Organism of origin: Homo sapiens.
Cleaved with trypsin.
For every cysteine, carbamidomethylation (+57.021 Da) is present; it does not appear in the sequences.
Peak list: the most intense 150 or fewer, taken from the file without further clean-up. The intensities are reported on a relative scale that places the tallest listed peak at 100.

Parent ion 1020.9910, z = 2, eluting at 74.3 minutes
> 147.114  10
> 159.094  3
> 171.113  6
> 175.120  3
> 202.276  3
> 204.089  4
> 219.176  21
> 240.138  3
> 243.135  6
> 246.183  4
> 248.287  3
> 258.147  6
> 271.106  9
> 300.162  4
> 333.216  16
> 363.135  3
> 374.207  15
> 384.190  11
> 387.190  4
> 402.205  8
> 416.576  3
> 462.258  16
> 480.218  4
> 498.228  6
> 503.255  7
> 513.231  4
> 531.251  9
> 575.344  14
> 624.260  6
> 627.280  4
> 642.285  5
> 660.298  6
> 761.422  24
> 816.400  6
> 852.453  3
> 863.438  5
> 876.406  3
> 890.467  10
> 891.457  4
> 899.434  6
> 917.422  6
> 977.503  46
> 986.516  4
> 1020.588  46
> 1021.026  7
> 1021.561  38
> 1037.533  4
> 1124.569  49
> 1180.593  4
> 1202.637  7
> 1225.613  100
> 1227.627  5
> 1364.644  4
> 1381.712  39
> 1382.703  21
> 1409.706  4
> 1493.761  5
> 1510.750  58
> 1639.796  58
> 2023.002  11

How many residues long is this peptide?
Number of residues: 18.

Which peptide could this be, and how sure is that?
GSSGLEEK[+27.9949]TFSEWLESVK (confidence 0.90)

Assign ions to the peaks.
y10: 1225.613
y13: 1639.796
y12: 1510.750
y9: 1124.569
y8: 977.503
y11: 1381.712
y6: 761.422
y4: 462.258
y3: 333.216
a5: 374.207
y5: 575.344
b5-H2O: 384.190
y7: 890.467
y1: 147.114
b4-H2O: 271.106
b6: 531.251
b5: 402.205
b7: 660.298
b9: 917.422
internal-GL: 171.113
internal-LE: 243.135
internal-K[+27.9949]T: 258.147
b7-H2O: 642.285
b6-H2O: 513.231
y2: 246.183
internal-EK[+27.9949]T: 387.190
imm(W): 159.094
internal-K[+27.9949]T-H2O: 240.138

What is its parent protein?
Complement component C6 (C6, P13671), residues 460 to 477.